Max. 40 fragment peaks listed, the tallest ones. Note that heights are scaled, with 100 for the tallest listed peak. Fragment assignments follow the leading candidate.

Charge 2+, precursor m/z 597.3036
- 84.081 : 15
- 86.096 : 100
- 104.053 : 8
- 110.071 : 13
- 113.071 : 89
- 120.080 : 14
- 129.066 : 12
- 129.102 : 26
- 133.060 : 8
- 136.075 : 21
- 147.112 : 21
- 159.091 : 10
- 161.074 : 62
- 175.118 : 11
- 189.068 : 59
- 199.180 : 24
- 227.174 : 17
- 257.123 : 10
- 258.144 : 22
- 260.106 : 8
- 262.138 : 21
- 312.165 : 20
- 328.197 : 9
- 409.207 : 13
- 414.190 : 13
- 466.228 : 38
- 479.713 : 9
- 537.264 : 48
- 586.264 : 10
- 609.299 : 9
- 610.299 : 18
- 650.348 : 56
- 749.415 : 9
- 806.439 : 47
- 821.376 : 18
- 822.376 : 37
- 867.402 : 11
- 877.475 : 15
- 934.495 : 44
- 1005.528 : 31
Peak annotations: 147.112 is y1; 262.138 is y2; 409.207 is y3; 466.228 is y4; 537.264 is y5; 650.348 is y6; 749.415 is y7; 806.439 is y8; 877.475 is y9; 934.495 is y10; 1005.528 is y11; 189.068 is b2; 260.106 is b3; 129.102 is y1-H2O; 161.074 is a2; 129.066 is int. AG; 257.123 is int. AGAG; 84.081 is imm. K-NH3; 86.096 is imm. L/I; 104.053 is imm. M; 120.080 is imm. F
What it could be:
1. GMAGAGVLAGFDK, probability 99%
Modifications: none | Formula: C52H84N14O16S | Share of listed intensity explained: 64% | Cleavages seen: 11 of 12 | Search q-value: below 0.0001 | From protein: ADP/ATP translocase (MEDL_43957, A0A8S3TBB4) | Position in protein: 301-313 | Protein's organism: Mytilus edulis

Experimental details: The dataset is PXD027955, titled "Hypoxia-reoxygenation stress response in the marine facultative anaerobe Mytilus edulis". The specimen is from Mytilus edulis. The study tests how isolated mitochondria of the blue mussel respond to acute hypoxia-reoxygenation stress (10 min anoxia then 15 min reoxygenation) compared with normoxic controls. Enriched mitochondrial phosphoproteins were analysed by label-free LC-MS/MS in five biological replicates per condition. Sample details: material: digestive gland mitochondria; extract: phosphoprotein enrichment; treatment: normoxic control. Proteolytic enzyme: trypsin. Measurements were performed with Q Exactive as the instrument.